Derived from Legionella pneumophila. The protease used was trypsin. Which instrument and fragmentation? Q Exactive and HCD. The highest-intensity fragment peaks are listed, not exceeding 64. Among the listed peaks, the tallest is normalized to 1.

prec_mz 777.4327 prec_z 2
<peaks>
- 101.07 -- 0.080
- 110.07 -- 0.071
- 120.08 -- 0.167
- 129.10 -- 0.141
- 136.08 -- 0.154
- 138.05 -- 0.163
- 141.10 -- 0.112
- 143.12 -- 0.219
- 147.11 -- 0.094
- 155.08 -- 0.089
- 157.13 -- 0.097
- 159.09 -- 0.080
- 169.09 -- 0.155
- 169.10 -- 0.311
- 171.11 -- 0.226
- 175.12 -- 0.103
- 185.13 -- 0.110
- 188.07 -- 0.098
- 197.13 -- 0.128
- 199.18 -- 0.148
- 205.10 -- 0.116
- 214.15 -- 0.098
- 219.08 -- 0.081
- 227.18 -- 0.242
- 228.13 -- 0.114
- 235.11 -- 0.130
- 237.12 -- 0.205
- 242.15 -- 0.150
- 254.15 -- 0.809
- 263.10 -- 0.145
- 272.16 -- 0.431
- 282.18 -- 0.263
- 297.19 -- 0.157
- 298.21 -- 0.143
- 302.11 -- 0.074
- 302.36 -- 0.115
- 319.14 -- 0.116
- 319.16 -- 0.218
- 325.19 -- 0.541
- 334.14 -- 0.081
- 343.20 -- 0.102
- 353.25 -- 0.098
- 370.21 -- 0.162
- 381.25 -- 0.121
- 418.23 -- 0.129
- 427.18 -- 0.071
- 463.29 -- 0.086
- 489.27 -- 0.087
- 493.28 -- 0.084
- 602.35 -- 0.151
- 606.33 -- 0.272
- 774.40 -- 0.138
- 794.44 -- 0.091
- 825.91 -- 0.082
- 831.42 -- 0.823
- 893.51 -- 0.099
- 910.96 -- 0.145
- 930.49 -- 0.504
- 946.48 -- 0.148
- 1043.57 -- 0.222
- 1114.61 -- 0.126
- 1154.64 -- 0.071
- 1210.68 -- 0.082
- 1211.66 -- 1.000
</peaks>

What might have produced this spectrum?
GLTAPALVGGN(+0.98)LAVGDK, 0.98

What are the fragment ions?
1211.66 = y13, 831.42 = y9, 254.15 = b3-H2O, 325.19 = b4-H2O, 930.49 = y10, 272.16 = b3, 169.10 = int AP, 606.33 = y13++, 282.18 = int PAL, 171.11 = b2, 1043.57 = y11, 143.12 = a2, 319.16 = y3, 602.35 = y6, 129.10 = y1-H2O, 774.40 = y8, 418.23 = y4, 1114.61 = y12, 381.25 = int PALV, 228.13 = int AVG, 141.10 = int AP-CO, 185.13 = int AL, 343.20 = b4, 157.13 = int AL-CO, 147.11 = y1, 489.27 = y5, 493.28 = b6-H2O

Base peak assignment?
The m/z 1211.66 peak is y13, meaning the last 13 residues (PALVGGNLAVGDK), charge 1+.

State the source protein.
Outer membrane protein assembly factor BamB (bamB, Q5X521), residues 318 to 334.

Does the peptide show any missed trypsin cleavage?
None.